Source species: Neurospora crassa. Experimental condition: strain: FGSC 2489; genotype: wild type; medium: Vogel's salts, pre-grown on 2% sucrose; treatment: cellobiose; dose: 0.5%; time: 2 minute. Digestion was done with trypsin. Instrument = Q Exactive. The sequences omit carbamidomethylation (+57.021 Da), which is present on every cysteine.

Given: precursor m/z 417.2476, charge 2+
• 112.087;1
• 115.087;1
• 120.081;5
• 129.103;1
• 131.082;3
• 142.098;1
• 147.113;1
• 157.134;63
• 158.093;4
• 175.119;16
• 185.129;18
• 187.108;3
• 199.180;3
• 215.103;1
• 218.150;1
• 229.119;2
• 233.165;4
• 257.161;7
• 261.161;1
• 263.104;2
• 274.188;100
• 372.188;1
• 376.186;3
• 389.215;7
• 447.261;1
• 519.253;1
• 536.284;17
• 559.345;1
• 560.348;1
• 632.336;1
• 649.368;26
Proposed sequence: AIIFDVR (99%)
Elemental formula: C39H64N10O10 | Precursor mass error: -0.0 ppm | Explained intensity: 94% | Source protein: Prohibitin (NCU08946, Q1K6R7) | Protein positions: 64-70 | Species: Neurospora crassa | Neutral mass: 832.481 Da | Order not shown by the fragments: A1-I2
Marked peaks:
112.09  Imm-R-NH3
120.08  Imm-F
157.13  a2
158.09  y1-NH3
175.12  y1
185.13  b2
187.11  int. DV-CO
215.10  int. DV
233.17  int. IF-CO
257.16  y2-NH3
261.16  int. IF
263.10  int. FD
274.19  y2
372.19  y3-NH3
376.19  int. IFD
389.22  y3
519.25  y4-NH3
536.28  y4
632.34  y5-NH3
649.37  y5